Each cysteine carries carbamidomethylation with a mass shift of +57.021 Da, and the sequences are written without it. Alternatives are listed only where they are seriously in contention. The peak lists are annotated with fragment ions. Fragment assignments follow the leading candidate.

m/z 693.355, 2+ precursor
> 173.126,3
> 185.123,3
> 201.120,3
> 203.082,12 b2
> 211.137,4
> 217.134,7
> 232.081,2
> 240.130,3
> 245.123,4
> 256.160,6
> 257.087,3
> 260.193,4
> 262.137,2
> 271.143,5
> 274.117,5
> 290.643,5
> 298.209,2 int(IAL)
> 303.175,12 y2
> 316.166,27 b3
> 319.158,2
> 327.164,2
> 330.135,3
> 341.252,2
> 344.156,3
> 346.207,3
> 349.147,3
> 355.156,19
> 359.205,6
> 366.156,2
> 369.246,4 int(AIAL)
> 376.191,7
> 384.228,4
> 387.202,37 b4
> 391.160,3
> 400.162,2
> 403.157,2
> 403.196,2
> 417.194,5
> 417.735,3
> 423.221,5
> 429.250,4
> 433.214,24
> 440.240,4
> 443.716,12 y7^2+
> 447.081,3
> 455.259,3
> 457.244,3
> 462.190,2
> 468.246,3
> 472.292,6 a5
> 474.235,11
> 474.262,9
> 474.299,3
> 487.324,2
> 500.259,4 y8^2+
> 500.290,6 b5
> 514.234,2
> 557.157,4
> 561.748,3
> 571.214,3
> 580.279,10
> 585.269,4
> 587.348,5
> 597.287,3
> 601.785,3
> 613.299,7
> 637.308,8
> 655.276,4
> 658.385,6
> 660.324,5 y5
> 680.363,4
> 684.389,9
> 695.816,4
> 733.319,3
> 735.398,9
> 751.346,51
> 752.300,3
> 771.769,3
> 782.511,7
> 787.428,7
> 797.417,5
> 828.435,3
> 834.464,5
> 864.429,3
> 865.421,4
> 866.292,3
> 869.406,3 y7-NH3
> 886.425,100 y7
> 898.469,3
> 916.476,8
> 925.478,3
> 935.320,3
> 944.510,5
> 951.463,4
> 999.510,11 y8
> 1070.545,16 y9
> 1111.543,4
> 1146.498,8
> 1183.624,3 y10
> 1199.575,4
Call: MAIALPELEDQR (prob. 0.99)
Modifications: none; Chemical formula: C59H100N16O20S; Calculated monoisotopic mass: 1384.7021 Da; Matched intensity: 37%; From protein: Tail tubular protein A (gp33, A9J7B9); Termini: one end was not made by the enzyme; Stretches of unproven order: M1-A2, P6-E7, L8-D10, Q11-R12

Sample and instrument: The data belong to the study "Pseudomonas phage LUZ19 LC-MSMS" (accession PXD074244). The origin of the sample is Pseudomonas phage LUZ19. The protease here was trypsin. Spectra were acquired on impact II.